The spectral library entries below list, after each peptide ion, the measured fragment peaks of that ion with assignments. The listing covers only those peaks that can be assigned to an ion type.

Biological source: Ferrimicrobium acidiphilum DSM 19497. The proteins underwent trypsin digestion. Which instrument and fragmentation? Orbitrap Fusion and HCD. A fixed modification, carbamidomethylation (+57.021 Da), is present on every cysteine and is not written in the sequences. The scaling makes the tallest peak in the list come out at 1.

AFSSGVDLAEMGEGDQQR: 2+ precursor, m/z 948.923
1678.73 0.109 y16
1591.71 0.084 y15
1504.67 0.213 y14
1447.65 0.162 y13
1348.58 0.977 y12
1330.56 0.064 y12-H2O
1233.56 0.386 y11
1120.47 1.000 y10
1102.46 0.038 y10-H2O
1049.43 0.750 y9
1032.41 0.037 y9-NH3
1031.42 0.068 y9-H2O
977.47 0.033 b10
940.42 0.028 p-NH3++
920.39 0.617 y8
903.37 0.029 y8-NH3
848.41 0.040 b9
830.40 0.049 b9-H2O
789.35 0.667 y7
777.38 0.050 b8
772.33 0.028 y7-NH3
759.37 0.063 b8-H2O
732.33 0.116 y6
664.29 0.095 b7
646.29 0.038 b7-H2O
603.29 0.238 y5
549.27 0.073 b6
546.27 0.045 y4
531.26 0.052 b6-H2O
521.27 0.055 a6
450.20 0.053 b5
431.24 0.167 y3
375.17 0.035 b4-H2O
306.15 0.039 b3
288.13 0.033 b3-H2O
272.12 0.023 internal GVD
229.12 0.025 internal DL
219.11 0.077 b2
191.12 0.112 a2
175.12 0.051 y1
Assignment confidence: 99%